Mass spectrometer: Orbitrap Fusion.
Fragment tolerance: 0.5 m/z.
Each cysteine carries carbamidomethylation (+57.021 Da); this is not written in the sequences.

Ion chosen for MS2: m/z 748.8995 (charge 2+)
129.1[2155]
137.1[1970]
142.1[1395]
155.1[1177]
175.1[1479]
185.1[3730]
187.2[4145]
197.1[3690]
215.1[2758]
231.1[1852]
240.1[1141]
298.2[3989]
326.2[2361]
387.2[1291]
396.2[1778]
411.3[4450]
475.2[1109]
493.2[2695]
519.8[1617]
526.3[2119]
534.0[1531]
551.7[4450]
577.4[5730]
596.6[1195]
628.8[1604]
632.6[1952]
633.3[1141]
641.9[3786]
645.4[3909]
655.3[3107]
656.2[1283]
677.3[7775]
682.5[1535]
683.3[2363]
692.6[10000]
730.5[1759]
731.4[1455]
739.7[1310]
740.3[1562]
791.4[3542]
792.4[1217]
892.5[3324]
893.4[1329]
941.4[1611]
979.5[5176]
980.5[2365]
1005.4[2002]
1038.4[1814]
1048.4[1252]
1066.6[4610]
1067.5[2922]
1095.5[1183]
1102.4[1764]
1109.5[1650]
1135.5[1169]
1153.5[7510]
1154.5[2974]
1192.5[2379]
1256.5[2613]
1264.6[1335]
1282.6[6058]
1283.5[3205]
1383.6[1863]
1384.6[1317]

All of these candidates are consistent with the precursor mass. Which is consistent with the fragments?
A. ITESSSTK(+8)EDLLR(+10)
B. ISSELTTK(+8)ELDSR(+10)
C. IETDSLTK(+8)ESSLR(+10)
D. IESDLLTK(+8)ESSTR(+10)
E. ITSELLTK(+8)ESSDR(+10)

A; ITESSSTK(+8)EDLLR(+10).

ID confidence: firm, 99%
Peak labels: 185.1: y1 | 298.2: y2 | 411.3: y3 | 526.3: y4 | 655.3: y5 | 791.4: y6 | 396.2: y6(2+) | 892.5: y7 | 979.5: y8 | 1066.6: y9 | 534.0: y9(2+) | 1153.5: y10 | 577.4: y10(2+) | 1282.6: y11 | 641.9: y11(2+) | 1383.6: y12 | 692.6: y12(2+) | 215.1: b2 | 1135.5: y10-H2O | 1264.6: y11-H2O | 683.3: y12-H2O(2+) | 197.1: b2-H2O | 326.2: b3-H2O | 187.2: a2 | 739.7: precursor-H2O(2+) | 656.2: y5 13C | 792.4: y6 13C | 893.4: y7 13C | 980.5: y8 13C | 1067.5: y9 13C | 1154.5: y10 13C | 1283.5: y11 13C | 1384.6: y12 13C